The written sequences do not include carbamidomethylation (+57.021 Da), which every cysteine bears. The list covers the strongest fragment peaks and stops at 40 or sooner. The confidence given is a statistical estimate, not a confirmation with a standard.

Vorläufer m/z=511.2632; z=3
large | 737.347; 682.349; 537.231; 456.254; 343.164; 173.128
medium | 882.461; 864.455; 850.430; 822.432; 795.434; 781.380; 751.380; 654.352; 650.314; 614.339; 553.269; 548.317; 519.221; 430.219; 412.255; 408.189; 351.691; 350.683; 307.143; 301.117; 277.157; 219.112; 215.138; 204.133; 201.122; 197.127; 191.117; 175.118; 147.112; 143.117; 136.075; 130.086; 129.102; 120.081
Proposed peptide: LRDAPELSLETCK
How sure: 0.99
Mods: only the fixed ones
Molecular formula: C64H110N18O23S
Calculated mass: 1530.7712 Da
Error: -2.2 ppm
Bonds covered: 9 of 12
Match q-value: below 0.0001
Precursor neutral mass: 1530.768 Da
Residues whose order the peaks leave open: L1-A4
Assignments: {"y(1)-18": 129.102, "y(1)-17": 130.086, "y(1)": 147.112, "internal-LS-28": 173.128, "internal-LS": 201.122, "b(5)^2": 277.157, "y(2)": 307.143, "y(3)": 408.189, "b(4)": 456.254, "y(4)-18": 519.221, "y(4)": 537.231, "y(5)": 650.314, "a(6)": 654.352, "b(6)": 682.349, "y(6)": 737.347, "b(7)": 795.434, "y(7)": 850.430, "b(8)-18": 864.455, "b(8)": 882.461}

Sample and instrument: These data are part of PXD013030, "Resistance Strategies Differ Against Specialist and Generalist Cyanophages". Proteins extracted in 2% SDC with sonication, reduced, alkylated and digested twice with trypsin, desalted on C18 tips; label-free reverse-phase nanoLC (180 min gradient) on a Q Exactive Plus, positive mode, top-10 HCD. Experimental condition: organism: Synechococcus; treatment: cyanophage infection. Cleavage enzyme: trypsin. Acquired with HCD fragmentation.